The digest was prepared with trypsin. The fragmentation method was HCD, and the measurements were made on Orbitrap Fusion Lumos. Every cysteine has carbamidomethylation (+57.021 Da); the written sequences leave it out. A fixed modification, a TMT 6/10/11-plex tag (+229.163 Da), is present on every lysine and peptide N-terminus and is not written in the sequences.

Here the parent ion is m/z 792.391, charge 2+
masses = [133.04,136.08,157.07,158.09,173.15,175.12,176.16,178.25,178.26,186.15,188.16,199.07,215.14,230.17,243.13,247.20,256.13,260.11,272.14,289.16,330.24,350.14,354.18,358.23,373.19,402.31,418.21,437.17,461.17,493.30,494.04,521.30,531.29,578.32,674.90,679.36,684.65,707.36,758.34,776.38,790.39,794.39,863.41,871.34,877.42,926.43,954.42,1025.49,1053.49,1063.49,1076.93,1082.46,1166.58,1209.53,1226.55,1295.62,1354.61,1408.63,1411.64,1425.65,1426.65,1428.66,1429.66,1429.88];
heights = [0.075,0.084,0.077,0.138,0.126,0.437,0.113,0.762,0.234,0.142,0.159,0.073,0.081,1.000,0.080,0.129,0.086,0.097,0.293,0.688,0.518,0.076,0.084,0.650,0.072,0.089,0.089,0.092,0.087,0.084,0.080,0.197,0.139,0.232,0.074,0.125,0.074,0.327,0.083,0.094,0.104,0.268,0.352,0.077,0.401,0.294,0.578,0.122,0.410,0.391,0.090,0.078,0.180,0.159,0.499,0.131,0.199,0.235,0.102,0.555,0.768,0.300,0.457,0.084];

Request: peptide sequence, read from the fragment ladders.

Precursor: m/z 792.391; charge: 2+; neutral mass: 1582.767 Da.

y ions, from the C-terminus, starting at water plus a proton (19.018):
y1 175.12: +156.10 = R
y2 289.16: +114.04 = N
y3 418.21: +129.05 = E
y4 531.29: +113.08 = L/I
y6 790.39: +259.10 = a gap, perhaps C(+57.02) + V, or M + Q
y7 877.42: +87.03 = S
y ion 1063.49: +186.07 = a gap, perhaps W, or A + D, or E + G
y ion 1226.55: +163.06 = Y
From the last y ion up to MH+: 357.22 = Q with the terminal +229.16

The b series is read from the N-terminus and starts from a proton (1.007):
b1 358.23: +357.22 = Q with the terminal +229.16
b2 521.30: +163.07 = Y
b3 578.32: +57.02 = G
b4 707.36: +129.04 = E
b5 794.39: +87.03 = S
b6 954.42: +160.03 = C(+57.02)
b7 1053.49: +99.07 = V
b8 1166.58: +113.09 = L/I
b9 1295.62: +129.04 = E
Between the last b ion and the whole peptide (MH+ - H2O): 270.14 = a gap, perhaps N + R

The matching sequence is QYGESCVLENR, which has a calculated mass of 1582.761 Da. Note that the steps do not separate L from I.

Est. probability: 99%
Fragment annotation: 175.12 y1, 289.16 y2, 418.21 y3, 531.29 y4, 790.39 y6, 877.42 y7, 1063.49 y9, 1226.55 y10, 358.23 b1, 521.30 b2, 578.32 b3, 707.36 b4, 794.39 b5, 954.42 b6, 1053.49 b7, 1166.58 b8, 1295.62 b9, 158.09 y1-17, 272.14 y2-17, 1209.53 y10-17, 776.38 b5-18, 330.24 a1, 493.30 a2, 679.36 a4, 926.43 a6, 1025.49 a7, 215.14 internal-LE-28, 243.13 internal-LE, 260.11 internal-CV, 350.14 internal-YGE, 373.19 internal-CVL, 437.17 internal-YGES, 133.04 imm C(cam), 136.08 imm Y, 230.17 intact tag